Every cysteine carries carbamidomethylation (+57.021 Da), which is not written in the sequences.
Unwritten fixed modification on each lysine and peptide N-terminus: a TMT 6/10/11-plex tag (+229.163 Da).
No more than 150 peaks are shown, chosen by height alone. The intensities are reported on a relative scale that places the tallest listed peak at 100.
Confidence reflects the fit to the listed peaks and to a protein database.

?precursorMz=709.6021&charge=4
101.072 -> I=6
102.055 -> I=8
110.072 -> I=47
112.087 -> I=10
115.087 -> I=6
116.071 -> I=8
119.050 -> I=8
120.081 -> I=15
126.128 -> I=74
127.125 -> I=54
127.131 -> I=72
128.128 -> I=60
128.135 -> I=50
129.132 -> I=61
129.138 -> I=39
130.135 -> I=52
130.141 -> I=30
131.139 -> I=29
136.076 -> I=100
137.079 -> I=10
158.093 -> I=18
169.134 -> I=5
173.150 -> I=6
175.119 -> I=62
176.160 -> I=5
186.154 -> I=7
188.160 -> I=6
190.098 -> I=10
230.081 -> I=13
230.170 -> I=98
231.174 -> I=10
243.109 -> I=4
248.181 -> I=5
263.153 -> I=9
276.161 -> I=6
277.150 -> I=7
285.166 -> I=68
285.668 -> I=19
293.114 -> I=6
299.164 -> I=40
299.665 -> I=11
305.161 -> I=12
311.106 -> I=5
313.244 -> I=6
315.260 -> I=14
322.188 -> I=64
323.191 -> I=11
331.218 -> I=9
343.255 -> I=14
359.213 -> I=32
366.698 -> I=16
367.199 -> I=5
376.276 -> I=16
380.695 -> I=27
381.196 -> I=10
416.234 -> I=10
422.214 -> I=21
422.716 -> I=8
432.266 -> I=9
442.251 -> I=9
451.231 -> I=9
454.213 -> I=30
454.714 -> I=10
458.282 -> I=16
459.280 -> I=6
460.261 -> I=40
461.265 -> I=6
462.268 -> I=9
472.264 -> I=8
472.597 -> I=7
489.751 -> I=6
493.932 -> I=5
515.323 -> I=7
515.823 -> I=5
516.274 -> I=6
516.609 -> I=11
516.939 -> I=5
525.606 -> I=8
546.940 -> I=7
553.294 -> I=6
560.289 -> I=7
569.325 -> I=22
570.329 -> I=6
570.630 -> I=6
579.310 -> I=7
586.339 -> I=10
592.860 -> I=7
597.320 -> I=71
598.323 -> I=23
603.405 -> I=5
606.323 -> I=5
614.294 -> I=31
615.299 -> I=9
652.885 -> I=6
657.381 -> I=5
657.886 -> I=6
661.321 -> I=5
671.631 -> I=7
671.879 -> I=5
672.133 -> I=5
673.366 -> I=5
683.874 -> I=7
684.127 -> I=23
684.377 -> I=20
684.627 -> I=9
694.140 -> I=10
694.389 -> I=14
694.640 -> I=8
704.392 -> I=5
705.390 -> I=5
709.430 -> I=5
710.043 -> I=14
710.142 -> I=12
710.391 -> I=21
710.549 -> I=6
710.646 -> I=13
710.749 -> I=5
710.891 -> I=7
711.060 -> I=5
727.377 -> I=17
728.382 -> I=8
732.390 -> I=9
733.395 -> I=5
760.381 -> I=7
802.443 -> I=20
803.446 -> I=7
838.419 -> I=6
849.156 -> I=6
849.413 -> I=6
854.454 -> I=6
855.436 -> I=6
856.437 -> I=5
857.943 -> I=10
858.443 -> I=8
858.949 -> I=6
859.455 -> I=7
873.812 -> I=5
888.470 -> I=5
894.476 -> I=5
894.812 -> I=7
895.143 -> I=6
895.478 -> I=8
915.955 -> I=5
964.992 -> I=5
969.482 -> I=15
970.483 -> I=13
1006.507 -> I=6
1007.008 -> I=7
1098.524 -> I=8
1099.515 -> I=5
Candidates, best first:
  ETHYM(ox)VDKCVENQIYEFR: high, 99%
Formula: C119[13C]8H193N29[15N]2O38S2
Monoisotopic mass: 2834.3773 Da
Matched intensity: 66%
Bond coverage: 15 of 17
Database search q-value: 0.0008
Taxon: Mus musculus
Measured neutral mass: 2834.379 Da
Assigned peaks: immonium Q (101.07); immonium E (102.06); immonium H (110.07); immonium R-NH3 (112.09); immonium F (120.08); tag reporter (126.13); tag reporter (127.13); tag reporter (127.13); tag reporter (128.13); tag reporter (128.14); tag reporter (129.13); tag reporter (129.14); tag reporter (130.14); tag reporter (130.14); tag reporter (131.14); immonium Y (136.08); immonium Y 13C (137.08); y1-NH3 (158.09); y1 (175.12); cleaved tag (230.17); cleaved tag 13C (231.17); int. NQ (243.11); int. YE (293.11); b3^2 (299.16); b3^2 13C (299.67); y2-NH3 (305.16); int. YM(ox) (311.11); y2 (322.19); y2 13C (323.19); a1 (331.22); b1 (359.21); b4^2 (380.70); b4^2 13C (381.20); a2 (432.27); b2-H2O (442.25); y3 (451.23); b5^2 (454.21); b5^2 13C (454.71); b2 (460.26); b2 13C (461.27); b9^3 (546.94); a3 (569.33); a3 13C (570.33); b3-H2O (579.31); b3 (597.32); b3 13C (598.32); y4 (614.29); y4 13C (615.30); y5 (727.38); y5 13C (728.38); a4 (732.39); a4 13C (733.40); b4 (760.38); y6 (855.44); y6 13C (856.44); y11^2 (857.94); y11^2 13C (858.44); y11^2 13C2 (858.95); y11^2 13C3 (859.46); y13^2 (964.99); y7 (969.48); y7 13C (970.48); y8 (1098.52)

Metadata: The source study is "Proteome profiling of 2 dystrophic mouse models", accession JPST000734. Sample from Mus musculus. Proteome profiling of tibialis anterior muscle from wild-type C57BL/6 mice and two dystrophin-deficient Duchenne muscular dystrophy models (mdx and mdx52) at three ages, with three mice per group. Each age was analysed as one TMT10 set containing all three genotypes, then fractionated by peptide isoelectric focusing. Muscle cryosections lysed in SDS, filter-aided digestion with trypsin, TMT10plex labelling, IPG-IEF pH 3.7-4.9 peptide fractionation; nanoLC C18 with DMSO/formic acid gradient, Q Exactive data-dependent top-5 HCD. Sample details: strain: C57BL/6 background; material: tibialis anterior muscle; health: mixed: healthy and Duchenne muscular dystrophy models; time: 16 weeks of age; multiplexed genotypes: wild type, mdx, mdx52 (3 mice each); fraction: IEF fraction 70. Digestion: trypsin. Measured on Q Exactive (HCD).